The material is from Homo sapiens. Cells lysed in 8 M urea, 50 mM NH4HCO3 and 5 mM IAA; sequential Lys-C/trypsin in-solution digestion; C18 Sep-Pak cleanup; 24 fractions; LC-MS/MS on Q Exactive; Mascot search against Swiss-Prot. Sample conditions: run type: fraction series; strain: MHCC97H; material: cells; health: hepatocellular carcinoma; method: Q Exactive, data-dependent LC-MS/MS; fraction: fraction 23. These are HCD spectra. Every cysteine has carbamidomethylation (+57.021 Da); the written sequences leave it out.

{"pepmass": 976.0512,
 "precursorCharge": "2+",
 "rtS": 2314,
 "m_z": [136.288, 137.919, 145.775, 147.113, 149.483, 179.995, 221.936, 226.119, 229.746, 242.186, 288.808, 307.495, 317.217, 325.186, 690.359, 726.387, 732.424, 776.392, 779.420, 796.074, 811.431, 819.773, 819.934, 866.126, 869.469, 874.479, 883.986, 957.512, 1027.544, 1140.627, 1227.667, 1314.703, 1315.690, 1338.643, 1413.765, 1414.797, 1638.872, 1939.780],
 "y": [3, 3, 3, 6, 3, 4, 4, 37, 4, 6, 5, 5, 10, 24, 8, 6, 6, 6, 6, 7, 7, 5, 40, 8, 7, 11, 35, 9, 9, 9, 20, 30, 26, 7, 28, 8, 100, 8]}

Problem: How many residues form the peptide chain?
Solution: Residues: 18.

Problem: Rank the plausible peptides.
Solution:
  ALKPQVSSIFTSFLDGLK (0.99)

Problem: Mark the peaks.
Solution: y15 (1638.872); y15^2 (819.934); internal-PQ (226.119); y16^2 (883.986); y12 (1314.703); y13 (1413.765); internal-PQV (325.186); y11 (1227.667); y3 (317.217); y9 (1027.544); y10 (1140.627); y15-17^2 (811.431); y1 (147.113); y7 (779.420); y2-18 (242.186)